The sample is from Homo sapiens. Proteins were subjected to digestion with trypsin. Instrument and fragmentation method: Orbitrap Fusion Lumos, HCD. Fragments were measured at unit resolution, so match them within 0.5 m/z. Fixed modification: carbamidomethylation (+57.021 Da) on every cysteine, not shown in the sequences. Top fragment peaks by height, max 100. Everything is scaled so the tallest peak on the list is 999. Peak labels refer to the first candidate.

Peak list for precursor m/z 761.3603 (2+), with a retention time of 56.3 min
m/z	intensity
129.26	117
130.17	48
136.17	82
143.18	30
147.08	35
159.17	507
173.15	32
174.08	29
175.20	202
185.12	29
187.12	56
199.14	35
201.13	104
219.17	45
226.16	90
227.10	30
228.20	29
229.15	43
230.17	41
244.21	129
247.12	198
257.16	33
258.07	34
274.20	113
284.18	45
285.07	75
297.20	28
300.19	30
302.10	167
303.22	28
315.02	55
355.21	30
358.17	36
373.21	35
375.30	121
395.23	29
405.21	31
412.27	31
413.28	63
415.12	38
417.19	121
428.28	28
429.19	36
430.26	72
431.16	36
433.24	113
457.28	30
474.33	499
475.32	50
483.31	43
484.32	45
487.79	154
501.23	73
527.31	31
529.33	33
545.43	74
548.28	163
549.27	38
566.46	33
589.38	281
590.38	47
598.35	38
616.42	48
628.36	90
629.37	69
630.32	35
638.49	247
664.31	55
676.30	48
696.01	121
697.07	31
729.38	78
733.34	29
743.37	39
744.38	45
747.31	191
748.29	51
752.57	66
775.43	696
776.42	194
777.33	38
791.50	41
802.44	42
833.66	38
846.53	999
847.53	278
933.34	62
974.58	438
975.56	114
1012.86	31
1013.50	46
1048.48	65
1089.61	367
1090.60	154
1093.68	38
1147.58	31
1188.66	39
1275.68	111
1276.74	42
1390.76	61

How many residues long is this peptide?
It contains 12 residues.

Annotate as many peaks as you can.
159.17: immonium W
175.20: y1
219.17: a2
229.15: b2-H2O
247.12: b2
257.16: y2-NH3
274.20: y2
375.30: y3
405.21: a3
415.12: b3-H2O
433.24: b3
457.28: y4-NH3
474.33: y4
475.32: y4 M+1
487.79: y8++
548.28: b4
549.27: b4 M+1
589.38: y5
590.38: y5 M+1
638.49: y10++
676.30: b5
696.01: y11++
729.38: b6-H2O
747.31: b6
748.29: b6 M+1
775.43: y6
776.42: y6 M+1
846.53: y7
847.53: y7 M+1
933.34: b7
974.58: y8
975.56: y8 M+1
1048.48: b8
1089.61: y9
1090.60: y9 M+1
1147.58: b9
1275.68: y10
1276.74: y10 M+1
1390.76: y11

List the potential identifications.
MDWDKAWDVTVR
Est. probability: 99%

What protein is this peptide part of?
Glycogen phosphorylase, muscle form (PYGM, P11217), residues 360 to 371.

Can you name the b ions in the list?
b2, b3, b4, b5, b6, b7, b8 and b9.

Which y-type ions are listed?
y1, y2, y3, y4, y5, y6, y7, y8, y9, y10 and y11.

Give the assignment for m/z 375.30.
m/z 375.30 is due to y3, that is, the last 3 residues (TVR), charge 1+.